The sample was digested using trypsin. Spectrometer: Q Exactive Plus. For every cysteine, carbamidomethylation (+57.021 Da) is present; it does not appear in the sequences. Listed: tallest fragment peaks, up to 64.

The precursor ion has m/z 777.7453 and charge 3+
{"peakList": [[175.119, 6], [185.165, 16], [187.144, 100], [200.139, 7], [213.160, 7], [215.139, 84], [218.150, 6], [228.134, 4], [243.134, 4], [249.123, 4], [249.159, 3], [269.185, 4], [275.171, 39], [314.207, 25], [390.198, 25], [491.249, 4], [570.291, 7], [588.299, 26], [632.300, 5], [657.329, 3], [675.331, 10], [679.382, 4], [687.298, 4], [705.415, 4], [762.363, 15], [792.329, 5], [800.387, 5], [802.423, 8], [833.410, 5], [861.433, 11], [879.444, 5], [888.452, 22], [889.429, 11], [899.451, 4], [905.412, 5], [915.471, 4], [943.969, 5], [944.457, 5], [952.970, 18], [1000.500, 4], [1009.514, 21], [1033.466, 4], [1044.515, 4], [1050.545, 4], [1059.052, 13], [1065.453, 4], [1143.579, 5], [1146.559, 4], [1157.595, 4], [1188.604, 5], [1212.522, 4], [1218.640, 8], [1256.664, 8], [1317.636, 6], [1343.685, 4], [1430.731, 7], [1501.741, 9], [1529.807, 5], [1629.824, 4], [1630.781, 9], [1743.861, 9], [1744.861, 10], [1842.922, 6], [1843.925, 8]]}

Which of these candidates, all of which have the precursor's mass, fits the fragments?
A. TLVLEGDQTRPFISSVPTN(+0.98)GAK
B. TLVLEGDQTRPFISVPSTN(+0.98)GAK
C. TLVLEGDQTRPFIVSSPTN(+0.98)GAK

Candidate C, TLVLEGDQTRPFIVSSPTN(+0.98)GAK.

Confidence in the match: 99%
Labelled peaks: int. LV-CO (185.17); a2 (187.14); y2-H2O (200.14); int. LV (213.16); b2 (215.14); y2 (218.15); int. LE (243.13); y3 (275.17); b3 (314.21); y4 (390.20); y5 (491.25); y6-H2O (570.29); y6 (588.30); y7 (675.33); y8 (762.36); y15²⁺ (802.42); y9 (861.43); y17-H2O²⁺ (879.44); y17²⁺ (888.45); y18-H2O²⁺ (943.97); y18-NH3²⁺ (944.46); y18²⁺ (952.97); y19-H2O²⁺ (1000.50); y19²⁺ (1009.51); y20²⁺ (1059.05); y12 (1218.64)